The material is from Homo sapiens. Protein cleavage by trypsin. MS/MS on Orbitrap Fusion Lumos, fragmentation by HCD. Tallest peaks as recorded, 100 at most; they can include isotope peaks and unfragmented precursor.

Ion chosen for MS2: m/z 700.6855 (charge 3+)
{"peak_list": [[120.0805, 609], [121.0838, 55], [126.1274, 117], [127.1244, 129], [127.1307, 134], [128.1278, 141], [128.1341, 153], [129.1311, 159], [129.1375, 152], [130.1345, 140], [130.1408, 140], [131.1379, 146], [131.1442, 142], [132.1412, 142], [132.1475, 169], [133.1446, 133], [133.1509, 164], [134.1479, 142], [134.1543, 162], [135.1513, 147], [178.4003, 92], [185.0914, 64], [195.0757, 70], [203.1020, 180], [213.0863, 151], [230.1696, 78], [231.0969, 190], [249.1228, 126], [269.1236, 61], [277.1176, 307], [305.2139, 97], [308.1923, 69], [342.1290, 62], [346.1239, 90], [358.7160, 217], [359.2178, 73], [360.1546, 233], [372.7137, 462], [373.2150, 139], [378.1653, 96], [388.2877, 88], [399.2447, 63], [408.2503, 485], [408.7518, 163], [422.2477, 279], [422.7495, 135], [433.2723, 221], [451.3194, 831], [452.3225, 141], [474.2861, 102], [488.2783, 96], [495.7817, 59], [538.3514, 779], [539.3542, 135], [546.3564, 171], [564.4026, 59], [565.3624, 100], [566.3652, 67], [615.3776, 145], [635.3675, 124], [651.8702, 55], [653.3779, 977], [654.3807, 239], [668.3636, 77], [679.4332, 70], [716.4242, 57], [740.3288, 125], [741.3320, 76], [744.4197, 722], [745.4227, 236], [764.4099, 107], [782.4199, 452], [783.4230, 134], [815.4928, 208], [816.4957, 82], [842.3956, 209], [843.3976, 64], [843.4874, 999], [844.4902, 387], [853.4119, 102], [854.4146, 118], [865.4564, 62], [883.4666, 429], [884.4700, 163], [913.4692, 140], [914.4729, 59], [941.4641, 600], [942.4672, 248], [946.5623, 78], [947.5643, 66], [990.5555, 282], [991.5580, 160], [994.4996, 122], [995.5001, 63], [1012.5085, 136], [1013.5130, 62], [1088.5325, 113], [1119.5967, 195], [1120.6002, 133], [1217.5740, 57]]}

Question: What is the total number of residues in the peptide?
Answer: Number of residues: 12.

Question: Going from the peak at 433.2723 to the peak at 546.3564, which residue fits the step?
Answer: gap=113.0841; residue=leucine or isoleucine (L/I); residue mass=113.0841

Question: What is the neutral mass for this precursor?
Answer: 2099.035 Da, the result of (m/z minus 1.00728) times 3.

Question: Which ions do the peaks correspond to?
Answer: immonium F (120.0805); immonium F iso1 (121.0838); reporter (126.1274); reporter (127.1244); reporter (127.1307); reporter (128.1278); reporter (128.1341); reporter (129.1311); reporter (129.1375); reporter (130.1345); reporter (130.1408); reporter (131.1379); reporter (131.1442); reporter (132.1412); reporter (132.1475); reporter (133.1446); reporter (133.1509); reporter (134.1479); reporter (134.1543); reporter (135.1513); int ET-CO (203.1020); int ET-H2O (213.0863); int ET (231.0969); int FE-CO (249.1228); int FE (277.1176); whole tag (305.2139); int TED (346.1239); int FET-H2O (360.1546); int FET (378.1653); b1 (433.2723); y1 (451.3194); y1 iso1 (452.3225); y2 (538.3514); y2 iso1 (539.3542); b2 (546.3564); b3-H3PO4 (615.3776); y3-H2O (635.3675); y3 (653.3779); y3 iso1 (654.3807); b4-H3PO4 (744.4197); b4-H3PO4 iso1 (745.4227); y4-H2O (764.4099); y4 (782.4199); y4 iso1 (783.4230); b4 (842.3956); b4 iso1 (843.3976); b5-H3PO4 (843.4874); b5-H3PO4 iso1 (844.4902); y5-H2O (865.4564); y5 (883.4666); y5 iso1 (884.4700); a5 (913.4692); a5 iso1 (914.4729); b5 (941.4641); b5 iso1 (942.4672); b6-H3PO4 (990.5555); b6-H3PO4 iso1 (991.5580); y6-H2O (994.4996); y6-H2O iso1 (995.5001); y6 (1012.5085); y6 iso1 (1013.5130); b6 (1088.5325); b7-H3PO4 (1119.5967); b7-H3PO4 iso1 (1120.6002); b7 (1217.5740)

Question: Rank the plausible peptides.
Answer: [+304.2071]-QLS[+79.9663]EVFETEDSK[+304.2071] 99%

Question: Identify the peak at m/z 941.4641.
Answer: m/z 941.4641 corresponds to b5, i.e. the first 5 residues (QLSEV), charge 1+.

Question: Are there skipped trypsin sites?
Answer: Zero missed sites.